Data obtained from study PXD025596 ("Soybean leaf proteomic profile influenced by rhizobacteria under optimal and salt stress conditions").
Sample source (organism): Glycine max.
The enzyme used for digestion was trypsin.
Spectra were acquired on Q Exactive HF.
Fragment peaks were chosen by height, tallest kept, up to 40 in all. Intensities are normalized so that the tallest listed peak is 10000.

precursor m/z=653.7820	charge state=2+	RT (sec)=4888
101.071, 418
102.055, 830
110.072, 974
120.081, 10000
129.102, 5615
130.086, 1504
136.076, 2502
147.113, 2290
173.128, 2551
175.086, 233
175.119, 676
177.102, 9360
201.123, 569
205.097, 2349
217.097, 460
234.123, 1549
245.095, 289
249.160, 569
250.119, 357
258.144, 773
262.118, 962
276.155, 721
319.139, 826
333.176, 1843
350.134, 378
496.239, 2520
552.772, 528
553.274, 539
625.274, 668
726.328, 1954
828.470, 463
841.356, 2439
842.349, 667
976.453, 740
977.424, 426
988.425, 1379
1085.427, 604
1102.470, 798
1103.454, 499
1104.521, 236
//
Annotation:
147.113	y1
276.155	y2
333.176	y3
496.239	y4
726.328	y6
841.356	y7
988.425	y8
1102.470	y9
205.097	b2
319.139	b3
129.102	y1-H2O
130.086	y1-NH3
258.144	y2-H2O
177.102	a2
234.123	internal FN-CO
262.118	internal FN
350.134	internal EYG
102.055	immonium E
120.081	immonium F
136.076	immonium Y
Plausible peptides:
#1 GFNFDTEYGEK | 99%
Molecular formula: C59H79N13O21; Calculated monoisotopic mass: 1305.5513 Da; Intensity explained: 80%; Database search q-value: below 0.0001; Source protein: peptidylprolyl isomerase (LOC100812597, I1M6M4); Protein positions: 298-308; Protein's organism: Glycine max; Precursor neutral mass: 1305.549 Da; Residues the ladder does not order: G1-F2, T6-E7